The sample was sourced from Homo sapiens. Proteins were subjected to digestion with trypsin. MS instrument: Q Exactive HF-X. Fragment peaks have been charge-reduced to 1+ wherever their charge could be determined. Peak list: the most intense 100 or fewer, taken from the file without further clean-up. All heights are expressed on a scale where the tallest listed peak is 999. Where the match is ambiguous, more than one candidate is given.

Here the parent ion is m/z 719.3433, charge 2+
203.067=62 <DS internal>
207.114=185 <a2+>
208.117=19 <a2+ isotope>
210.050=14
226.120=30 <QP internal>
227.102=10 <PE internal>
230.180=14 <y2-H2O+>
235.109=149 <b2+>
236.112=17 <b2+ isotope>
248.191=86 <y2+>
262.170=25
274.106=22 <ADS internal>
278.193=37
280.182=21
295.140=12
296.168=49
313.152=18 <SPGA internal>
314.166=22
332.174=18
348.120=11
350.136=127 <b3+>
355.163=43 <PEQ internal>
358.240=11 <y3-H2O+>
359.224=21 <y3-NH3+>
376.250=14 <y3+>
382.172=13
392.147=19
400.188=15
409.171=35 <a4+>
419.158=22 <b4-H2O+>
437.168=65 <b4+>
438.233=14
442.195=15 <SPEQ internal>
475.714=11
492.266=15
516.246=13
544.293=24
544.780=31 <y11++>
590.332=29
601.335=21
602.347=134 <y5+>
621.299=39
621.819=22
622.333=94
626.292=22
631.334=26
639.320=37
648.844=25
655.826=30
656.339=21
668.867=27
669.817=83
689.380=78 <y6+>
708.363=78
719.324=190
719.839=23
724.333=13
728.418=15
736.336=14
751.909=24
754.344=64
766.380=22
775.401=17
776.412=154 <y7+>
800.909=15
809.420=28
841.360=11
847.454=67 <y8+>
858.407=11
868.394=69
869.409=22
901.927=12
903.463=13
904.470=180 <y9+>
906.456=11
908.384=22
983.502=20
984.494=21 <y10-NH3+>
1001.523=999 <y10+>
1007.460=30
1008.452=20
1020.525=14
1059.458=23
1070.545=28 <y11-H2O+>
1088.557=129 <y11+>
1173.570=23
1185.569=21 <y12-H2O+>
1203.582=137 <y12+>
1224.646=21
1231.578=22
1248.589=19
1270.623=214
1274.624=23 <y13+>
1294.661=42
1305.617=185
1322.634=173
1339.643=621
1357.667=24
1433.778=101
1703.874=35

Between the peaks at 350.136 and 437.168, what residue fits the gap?
Gap: 87.032 | Match: serine (S) | Residue mass: 87.032

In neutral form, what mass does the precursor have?
A neutral mass of 1436.672 Da follows from (m/z − 1.00728) × 2.

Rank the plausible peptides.
YADSPGASSPEQPK[Label:2H(4)] (confident, 99%)